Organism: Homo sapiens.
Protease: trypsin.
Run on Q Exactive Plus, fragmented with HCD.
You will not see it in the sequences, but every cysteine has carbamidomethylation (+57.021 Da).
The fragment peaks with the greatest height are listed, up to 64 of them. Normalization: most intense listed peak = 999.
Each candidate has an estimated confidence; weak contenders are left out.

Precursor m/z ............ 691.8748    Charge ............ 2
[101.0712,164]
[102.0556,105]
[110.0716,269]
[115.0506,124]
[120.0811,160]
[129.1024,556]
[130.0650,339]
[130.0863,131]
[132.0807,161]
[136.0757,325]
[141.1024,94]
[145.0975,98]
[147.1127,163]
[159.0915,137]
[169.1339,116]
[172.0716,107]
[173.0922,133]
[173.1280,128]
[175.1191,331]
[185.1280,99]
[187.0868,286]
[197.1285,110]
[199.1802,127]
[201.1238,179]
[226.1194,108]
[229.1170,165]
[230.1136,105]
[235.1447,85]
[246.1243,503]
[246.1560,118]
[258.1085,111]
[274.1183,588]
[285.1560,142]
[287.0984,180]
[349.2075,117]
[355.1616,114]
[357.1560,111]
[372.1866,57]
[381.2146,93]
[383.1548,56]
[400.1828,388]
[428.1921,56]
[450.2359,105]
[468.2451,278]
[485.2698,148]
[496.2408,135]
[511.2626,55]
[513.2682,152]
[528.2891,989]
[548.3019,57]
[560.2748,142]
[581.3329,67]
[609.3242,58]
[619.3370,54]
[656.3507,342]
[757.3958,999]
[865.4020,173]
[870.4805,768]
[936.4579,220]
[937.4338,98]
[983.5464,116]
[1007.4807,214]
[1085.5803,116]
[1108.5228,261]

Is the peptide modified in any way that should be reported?
No modifications to list.

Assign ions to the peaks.
175.12	y1+
246.16	y2+
528.29	y5+
656.35	y6+
757.40	y7+
870.48	y8+
229.12	b2+
400.18	b4+
513.27	b5+
511.26	y5-NH3+
383.15	b4-NH3+
496.24	b5-NH3+
609.32	b6-NH3+
201.12	a2+
372.19	a4+
485.27	a5+
285.16	internal-GNL
287.10	internal-DGN
101.07	immonium Q

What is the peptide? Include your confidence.
LDGNLLTQPGQAR
Certainty: firm

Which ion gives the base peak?
The identity of the m/z 757.3958 peak is y7+: the last 7 residues (TQPGQAR), charge 1+.

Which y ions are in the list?
y1, y2, y5, y6, y7 and y8.

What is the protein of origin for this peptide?
Tubulin-specific chaperone D (TBCD, Q9BTW9), residues 170 to 182.

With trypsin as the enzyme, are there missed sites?
Zero.